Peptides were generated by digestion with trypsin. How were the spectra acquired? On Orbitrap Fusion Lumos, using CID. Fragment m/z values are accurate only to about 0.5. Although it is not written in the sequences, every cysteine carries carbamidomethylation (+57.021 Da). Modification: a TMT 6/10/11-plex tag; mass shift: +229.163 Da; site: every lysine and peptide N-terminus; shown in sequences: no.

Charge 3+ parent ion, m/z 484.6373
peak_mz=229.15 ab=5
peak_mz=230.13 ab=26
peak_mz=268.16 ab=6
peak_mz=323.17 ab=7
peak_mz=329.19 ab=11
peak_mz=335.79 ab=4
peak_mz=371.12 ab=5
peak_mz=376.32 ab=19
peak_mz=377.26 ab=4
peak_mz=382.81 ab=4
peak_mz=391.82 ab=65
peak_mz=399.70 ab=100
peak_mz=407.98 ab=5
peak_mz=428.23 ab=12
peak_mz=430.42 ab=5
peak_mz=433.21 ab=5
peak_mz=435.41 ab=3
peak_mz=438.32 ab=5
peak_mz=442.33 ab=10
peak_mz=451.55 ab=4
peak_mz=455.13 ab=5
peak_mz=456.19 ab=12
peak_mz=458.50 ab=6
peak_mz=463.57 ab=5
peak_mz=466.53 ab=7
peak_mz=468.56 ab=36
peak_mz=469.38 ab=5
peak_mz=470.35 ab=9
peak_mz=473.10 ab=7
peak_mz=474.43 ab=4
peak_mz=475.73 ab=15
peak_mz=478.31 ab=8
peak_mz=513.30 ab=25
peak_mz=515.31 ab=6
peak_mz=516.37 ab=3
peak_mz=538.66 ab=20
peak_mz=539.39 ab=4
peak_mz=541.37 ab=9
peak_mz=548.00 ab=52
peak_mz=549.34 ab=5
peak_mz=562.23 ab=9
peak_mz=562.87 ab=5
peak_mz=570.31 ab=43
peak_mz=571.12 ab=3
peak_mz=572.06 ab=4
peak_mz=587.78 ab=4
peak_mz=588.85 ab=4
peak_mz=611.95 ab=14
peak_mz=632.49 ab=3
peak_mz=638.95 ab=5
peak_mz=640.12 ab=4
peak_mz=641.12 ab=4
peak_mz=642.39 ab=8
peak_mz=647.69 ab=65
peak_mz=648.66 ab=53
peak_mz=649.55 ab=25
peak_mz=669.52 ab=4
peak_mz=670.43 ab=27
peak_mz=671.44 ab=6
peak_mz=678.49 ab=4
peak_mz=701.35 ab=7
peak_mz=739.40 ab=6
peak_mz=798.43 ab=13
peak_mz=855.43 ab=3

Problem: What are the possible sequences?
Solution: VLVESYRK
Probability: 98%
Runners-up: -

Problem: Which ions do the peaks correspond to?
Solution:
mz,ion
391.82,y4++
670.43,b4
513.30,a3
538.66,b7++
376.32,y1
456.19,y5++
329.19,b1
442.33,b2
541.37,b3
562.23,y7++
515.31,y2-NH3
739.40,b5-H2O
671.44,b4 isotope
377.26,y1 isotope